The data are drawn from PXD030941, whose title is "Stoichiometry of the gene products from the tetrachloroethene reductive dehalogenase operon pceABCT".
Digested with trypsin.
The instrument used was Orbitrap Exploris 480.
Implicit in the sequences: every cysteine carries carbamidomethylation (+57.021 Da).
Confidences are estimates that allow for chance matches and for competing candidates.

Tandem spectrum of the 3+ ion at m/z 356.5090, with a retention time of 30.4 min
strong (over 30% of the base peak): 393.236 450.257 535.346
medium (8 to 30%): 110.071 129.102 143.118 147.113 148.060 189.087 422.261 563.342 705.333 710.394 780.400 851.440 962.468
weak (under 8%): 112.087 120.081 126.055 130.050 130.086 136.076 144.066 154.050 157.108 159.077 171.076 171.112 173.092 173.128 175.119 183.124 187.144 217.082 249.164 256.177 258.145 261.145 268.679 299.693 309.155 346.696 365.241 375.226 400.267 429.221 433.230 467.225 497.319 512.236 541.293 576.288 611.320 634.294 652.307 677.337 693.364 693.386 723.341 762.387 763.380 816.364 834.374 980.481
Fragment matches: y1 +K (147.11) | y5 (693.36) | y6 +S (780.40) | y7 +A (851.44) | y8 +E (980.48) | b2 +SE (217.08) | y1-H2O (129.10) | y1-NH3 (130.09) | y2-H2O (258.15) | y6-H2O (762.39) | y6-NH3 (763.38) | y8-H2O (962.47) | a2 (189.09) | int. ASNR (429.22) | imm. R-NH3 (112.09) | imm. F (120.08)
What it could be: {"SEASNRFEK": 0.99}
PTMs: none
Chemical formula: C44H70N14O17
Precursor error: +0.8 ppm
Intensity explained: 26%
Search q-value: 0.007
Precursor neutral mass: 1066.505 Da